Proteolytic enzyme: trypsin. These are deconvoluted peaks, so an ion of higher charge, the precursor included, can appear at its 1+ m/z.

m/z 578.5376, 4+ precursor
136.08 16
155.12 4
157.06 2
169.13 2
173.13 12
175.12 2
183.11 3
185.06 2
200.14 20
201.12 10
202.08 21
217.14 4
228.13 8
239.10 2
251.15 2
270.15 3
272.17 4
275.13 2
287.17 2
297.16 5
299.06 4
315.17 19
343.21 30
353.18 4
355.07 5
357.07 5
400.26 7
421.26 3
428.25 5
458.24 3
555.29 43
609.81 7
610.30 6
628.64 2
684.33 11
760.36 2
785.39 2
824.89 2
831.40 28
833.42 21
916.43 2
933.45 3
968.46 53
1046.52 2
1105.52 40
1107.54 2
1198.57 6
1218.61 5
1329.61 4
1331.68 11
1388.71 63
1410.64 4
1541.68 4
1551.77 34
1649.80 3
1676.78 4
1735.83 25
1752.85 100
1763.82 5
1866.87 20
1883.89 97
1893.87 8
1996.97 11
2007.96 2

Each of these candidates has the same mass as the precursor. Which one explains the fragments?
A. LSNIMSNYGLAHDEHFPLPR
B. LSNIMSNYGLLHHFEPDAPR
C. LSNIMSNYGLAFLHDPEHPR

Answer: B, LSNIMSNYGLLHHFEPDAPR.

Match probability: 0.99
Assignments: {"136.08": "Imm-Y", "173.13": "a2", "175.12": "y1", "183.11": "b2-H2O", "200.14": "int. NI-CO", "201.12": "b2", "202.08": "int. SN", "228.13": "int. NI", "251.15": "int. LH", "272.17": "y2", "275.13": "int. HH", "287.17": "a3", "297.16": "b3-H2O", "315.17": "b3", "343.21": "y3", "400.26": "a4", "421.26": "int. GLLH", "428.25": "b4", "458.24": "y4", "555.29": "y5", "609.81": "y10²⁺", "628.64": "y16³⁺", "684.33": "y6", "760.36": "b7", "824.89": "y14-NH3²⁺", "831.40": "y7", "833.42": "y14²⁺", "933.45": "y16-H2O²⁺", "968.46": "y8", "1105.52": "y9", "1218.61": "y10", "1331.68": "y11", "1388.71": "y12", "1551.77": "y13", "1735.83": "y15-NH3", "1752.85": "y15", "1866.87": "y16-NH3", "1883.89": "y16", "1996.97": "y17"}